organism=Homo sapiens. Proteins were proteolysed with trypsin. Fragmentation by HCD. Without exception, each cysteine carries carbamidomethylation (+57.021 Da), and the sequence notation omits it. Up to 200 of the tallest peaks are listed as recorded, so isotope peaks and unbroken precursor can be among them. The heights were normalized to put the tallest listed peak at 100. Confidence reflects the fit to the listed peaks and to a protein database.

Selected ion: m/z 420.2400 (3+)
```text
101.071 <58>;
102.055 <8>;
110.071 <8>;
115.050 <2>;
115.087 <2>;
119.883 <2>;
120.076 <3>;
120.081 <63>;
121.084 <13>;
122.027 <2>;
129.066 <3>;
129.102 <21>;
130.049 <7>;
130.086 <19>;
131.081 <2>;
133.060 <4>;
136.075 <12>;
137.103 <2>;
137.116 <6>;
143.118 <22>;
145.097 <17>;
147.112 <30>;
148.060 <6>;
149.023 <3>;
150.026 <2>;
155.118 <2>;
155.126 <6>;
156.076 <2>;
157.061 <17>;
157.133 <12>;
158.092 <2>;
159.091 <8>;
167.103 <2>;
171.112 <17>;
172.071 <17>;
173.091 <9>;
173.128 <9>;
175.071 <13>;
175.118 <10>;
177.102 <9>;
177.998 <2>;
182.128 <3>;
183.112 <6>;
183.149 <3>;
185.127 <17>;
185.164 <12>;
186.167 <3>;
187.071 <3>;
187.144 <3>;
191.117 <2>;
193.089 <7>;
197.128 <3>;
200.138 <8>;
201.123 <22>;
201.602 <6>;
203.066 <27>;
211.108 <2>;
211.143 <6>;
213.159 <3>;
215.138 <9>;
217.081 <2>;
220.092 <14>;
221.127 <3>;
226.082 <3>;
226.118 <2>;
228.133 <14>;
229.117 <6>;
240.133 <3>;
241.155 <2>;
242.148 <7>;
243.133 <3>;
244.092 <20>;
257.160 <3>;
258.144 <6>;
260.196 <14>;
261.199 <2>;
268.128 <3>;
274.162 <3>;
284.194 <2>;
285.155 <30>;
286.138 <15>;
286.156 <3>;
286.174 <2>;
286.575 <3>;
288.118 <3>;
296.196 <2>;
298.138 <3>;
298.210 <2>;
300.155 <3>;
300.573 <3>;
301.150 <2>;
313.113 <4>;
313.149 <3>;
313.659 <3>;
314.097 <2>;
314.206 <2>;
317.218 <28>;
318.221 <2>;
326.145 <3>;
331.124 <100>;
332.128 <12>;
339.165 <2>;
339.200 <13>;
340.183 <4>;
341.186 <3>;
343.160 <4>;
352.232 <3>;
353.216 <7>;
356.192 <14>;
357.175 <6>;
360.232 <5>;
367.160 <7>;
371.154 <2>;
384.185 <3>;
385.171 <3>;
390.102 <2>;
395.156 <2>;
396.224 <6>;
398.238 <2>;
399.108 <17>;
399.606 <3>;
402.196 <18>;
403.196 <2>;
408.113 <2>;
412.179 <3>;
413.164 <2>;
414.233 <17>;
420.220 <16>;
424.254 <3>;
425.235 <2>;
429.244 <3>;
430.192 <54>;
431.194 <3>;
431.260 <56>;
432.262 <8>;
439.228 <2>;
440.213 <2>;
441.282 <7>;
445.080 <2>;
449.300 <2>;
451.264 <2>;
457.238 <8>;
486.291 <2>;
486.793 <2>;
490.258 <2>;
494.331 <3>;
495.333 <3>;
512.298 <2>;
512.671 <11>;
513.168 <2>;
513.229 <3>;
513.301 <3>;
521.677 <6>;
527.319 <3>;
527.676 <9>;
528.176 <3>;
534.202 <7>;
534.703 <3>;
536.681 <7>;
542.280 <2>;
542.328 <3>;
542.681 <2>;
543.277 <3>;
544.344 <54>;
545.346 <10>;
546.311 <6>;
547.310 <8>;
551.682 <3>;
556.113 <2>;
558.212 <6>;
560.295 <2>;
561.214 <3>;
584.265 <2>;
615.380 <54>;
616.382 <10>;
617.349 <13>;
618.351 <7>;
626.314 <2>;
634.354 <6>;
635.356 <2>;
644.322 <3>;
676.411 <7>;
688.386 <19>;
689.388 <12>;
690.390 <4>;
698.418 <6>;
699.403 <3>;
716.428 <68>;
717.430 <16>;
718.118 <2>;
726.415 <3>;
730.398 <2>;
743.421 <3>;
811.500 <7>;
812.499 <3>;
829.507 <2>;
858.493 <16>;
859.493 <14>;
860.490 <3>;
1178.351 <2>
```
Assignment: SDQVITAINGIK (0.90)
Molecular formula: C54H95N15O19 | Calculated mass: 1257.6929 Da | Mass error: +4.2 ppm | Matched intensity: 46% | From protein: Polyribonucleotide nucleotidyltransferase 1, mitochondrial (PNPT1, Q8TCS8) | Position in protein: 408-419 | Taxon: Homo sapiens | Observed mass: 1257.698 Da | Order not shown by the fragments: S1-D2
Fragment ions: 101.07 = immonium Q, 129.10 = y1-H2O, 130.09 = y1-NH3, 147.11 = y1, 175.07 = a2, 203.07 = b2, 260.20 = y2, 261.20 = y2 isotope, 285.16 = internal ING, 286.16 = internal ING isotope, 286.17 = internal ITA, 296.20 = internal VIT-H2O, 313.11 = b3-H2O, 314.10 = b3-NH3, 314.21 = internal VIT, 317.22 = y3, 318.22 = y3 isotope, 331.12 = b3, 332.13 = b3 isotope, 343.16 = internal DQV, 356.19 = internal AING, 398.24 = internal INGI, 402.20 = a4, 403.20 = a4 isotope, 412.18 = b4-H2O, 413.16 = b4-NH3, 414.23 = precursor-H2O^3+, 430.19 = b4, 431.19 = b4 isotope, 431.26 = y4, 432.26 = y4 isotope, 527.32 = y5-NH3, 543.28 = b5, 544.34 = y5, 545.35 = y5 isotope, 615.38 = y6, 616.38 = y6 isotope, 626.31 = b6-H2O, 644.32 = b6, 698.42 = y7-H2O, 699.40 = y7-NH3, 716.43 = y7, 717.43 = y7 isotope, 811.50 = y8-H2O, 812.50 = y8-H2O isotope, 829.51 = y8